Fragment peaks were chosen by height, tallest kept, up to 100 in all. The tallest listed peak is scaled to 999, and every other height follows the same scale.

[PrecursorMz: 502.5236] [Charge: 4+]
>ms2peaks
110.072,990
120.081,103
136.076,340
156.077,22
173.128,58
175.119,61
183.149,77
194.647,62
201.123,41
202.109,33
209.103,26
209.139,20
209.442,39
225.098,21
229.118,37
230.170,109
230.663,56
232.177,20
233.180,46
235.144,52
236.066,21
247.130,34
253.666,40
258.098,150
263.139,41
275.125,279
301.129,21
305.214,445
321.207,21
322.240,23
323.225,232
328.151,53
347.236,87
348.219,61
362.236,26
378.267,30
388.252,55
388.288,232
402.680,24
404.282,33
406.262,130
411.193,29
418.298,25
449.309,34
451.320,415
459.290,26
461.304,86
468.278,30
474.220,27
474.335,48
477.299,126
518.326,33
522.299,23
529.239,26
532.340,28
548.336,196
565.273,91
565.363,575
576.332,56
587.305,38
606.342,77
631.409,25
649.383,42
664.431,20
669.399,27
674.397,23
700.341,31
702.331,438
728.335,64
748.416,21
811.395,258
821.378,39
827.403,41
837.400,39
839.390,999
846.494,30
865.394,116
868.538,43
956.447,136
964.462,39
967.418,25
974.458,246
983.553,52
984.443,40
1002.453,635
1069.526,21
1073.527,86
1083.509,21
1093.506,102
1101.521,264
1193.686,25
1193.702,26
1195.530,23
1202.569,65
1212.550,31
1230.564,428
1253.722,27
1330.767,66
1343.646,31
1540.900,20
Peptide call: HHAQIDHYVELVNK[+304.2071]
Confidence: very high
PTMs: a TMTpro tag on K14
Elemental formula: C84[13C]7H140N24[15N]2O25
Theoretical neutral mass: 2006.0658 Da
Species: Python bivittatus
Precursor neutral mass: 2006.065 Da
Identified fragments:
451.320 y1
565.363 y2
664.431 y3
275.125 b2
474.220 b4
587.305 b5
702.331 b6
839.390 b7
1002.453 b8
1101.521 b9
1230.564 b10
1343.646 b11
548.336 y2-NH3
576.332 y7-NH3++
328.151 b3-H2O
821.378 b7-H2O
411.193 b7-H2O++
984.443 b8-H2O
1083.509 b9-H2O
1212.550 b10-H2O
247.130 a2
811.395 a7
974.458 a8
1073.527 a9
1202.569 a10
201.123 ID-CO internal
209.103 HA internal
229.118 ID internal
235.144 YV-CO internal
263.139 YV internal
301.129 HY internal
529.239 IDHY internal
110.072 imm(H)
136.076 imm(Y)
305.214 cleaved tag

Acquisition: Sampled organism(s): Python bivittatus. Conditions of this sample: material: heart ventricle tissue; mixed: pooled feeding timepoints (TMT multiplex). Enzyme: trypsin. The spectra were recorded on Q Exactive HF-X. Multiply charged fragments may be listed at their singly charged m/z, since the data were charge-deconvoluted.